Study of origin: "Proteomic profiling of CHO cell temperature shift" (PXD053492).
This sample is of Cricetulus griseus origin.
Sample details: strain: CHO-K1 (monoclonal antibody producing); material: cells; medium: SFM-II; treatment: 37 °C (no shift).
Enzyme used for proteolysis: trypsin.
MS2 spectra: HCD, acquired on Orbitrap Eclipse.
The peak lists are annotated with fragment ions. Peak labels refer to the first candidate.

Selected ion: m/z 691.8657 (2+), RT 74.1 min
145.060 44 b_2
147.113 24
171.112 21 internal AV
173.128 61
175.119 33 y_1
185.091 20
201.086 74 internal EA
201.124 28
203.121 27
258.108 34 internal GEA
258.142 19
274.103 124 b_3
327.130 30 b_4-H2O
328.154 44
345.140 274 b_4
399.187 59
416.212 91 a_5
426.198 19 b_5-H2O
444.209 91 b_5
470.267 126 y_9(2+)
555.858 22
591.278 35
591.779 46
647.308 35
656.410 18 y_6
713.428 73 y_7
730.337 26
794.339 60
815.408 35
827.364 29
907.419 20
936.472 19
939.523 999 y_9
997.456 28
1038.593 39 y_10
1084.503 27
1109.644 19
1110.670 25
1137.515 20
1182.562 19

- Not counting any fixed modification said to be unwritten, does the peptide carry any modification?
  No, there is none to report.

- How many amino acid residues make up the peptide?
  Peptide length = 14 residues.

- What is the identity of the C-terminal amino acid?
  It is arginine (R).

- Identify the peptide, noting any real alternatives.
  SGEAVPEGPLGTLR (prob. 99%)

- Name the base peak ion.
  The m/z 939.523 peak is y_9, meaning the last 9 residues (PEGPLGTLR), charge 1+.